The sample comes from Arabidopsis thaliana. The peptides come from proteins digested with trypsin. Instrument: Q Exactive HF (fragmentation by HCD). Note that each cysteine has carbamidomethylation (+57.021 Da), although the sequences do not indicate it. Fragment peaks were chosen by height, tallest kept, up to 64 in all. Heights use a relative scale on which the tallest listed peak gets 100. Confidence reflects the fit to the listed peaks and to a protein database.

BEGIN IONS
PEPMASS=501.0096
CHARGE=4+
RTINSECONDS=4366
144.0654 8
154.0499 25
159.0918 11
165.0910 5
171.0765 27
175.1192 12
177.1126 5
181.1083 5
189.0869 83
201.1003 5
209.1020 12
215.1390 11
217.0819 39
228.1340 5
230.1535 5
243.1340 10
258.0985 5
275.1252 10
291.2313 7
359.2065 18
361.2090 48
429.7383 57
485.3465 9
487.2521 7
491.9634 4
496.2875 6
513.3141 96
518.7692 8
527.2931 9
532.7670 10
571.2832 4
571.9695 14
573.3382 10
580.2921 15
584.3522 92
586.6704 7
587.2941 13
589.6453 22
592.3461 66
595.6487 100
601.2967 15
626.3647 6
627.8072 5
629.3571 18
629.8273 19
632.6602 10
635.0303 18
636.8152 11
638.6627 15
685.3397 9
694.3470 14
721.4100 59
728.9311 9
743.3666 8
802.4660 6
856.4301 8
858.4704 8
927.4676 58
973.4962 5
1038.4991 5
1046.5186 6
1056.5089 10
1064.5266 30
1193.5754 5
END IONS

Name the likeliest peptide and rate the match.
SEAGRIEVWDHHAPQLR
Assignment confidence: firm, 99%

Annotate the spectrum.
m/z 159.09: immonium W
m/z 175.12: y1
m/z 181.11: internal HA-CO
m/z 189.09: a2
m/z 209.10: internal HA
m/z 215.14: internal IE-CO
m/z 217.08: b2
m/z 243.13: internal IE
m/z 275.13: internal HH
m/z 361.21: y6++
m/z 429.74: y7++
m/z 487.25: y8++
m/z 496.29: y4-NH3
m/z 513.31: y4
m/z 571.28: y9-H2O++
m/z 571.97: y14+++
m/z 580.29: y9++
m/z 584.35: y5
m/z 595.65: y15+++
m/z 629.83: y10++
m/z 638.66: y16+++
m/z 685.34: y11-H2O++
m/z 694.35: y11++
m/z 721.41: y6
m/z 743.37: b7
m/z 858.47: y7
m/z 973.50: y8

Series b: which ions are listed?
b2 and b7.

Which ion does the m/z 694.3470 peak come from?
m/z 694.3470 is due to y11++, that is, the last 11 residues (EVWDHHAPQLR), charge 2+.